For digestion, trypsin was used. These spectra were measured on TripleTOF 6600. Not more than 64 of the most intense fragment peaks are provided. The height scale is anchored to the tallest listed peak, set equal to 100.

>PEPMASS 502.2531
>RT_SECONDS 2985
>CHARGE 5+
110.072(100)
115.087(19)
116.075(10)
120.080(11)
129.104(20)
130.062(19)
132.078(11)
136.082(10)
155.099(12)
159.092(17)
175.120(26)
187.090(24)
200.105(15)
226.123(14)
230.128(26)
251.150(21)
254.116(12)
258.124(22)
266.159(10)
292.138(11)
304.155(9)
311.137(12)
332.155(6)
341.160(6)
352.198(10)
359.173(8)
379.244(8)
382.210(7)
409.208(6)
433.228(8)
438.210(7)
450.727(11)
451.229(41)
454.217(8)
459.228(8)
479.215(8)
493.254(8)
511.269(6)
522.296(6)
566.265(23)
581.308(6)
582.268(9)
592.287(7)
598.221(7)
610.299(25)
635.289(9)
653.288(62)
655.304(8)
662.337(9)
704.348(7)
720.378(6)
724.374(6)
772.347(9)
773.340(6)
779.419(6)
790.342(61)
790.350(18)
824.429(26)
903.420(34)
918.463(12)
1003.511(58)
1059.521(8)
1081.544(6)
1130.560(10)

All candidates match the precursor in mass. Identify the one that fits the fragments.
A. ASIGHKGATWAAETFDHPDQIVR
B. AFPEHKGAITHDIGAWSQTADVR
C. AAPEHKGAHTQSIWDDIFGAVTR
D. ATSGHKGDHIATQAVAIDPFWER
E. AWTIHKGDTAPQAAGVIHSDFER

Best fit: E
Matched fragment ions of the b and y series: 1 for A, 2 for B, 2 for C, 2 for D and 12 for E.

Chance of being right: 99%
Interpreted peaks:
  110.07 imm. H
  653.29 y5
  451.23 y3
  903.42 y7
  175.12 y1
  230.13 a2
  566.27 y4
  258.12 b2
  251.15 internal-IH
  790.35 y6
  159.09 imm. W
  226.12 y3^2
  120.08 imm. F
  1130.56 y10
  266.16 internal-HK
  352.20 internal-TIH
  772.35 y6-18
  635.29 y5-18
  379.24 internal-IHK
  359.17 b3
  1059.52 y9
  592.29 y11-18^2
  438.21 internal-HKGD
  720.38 b6-17
  341.16 b3-18
  1081.54 b10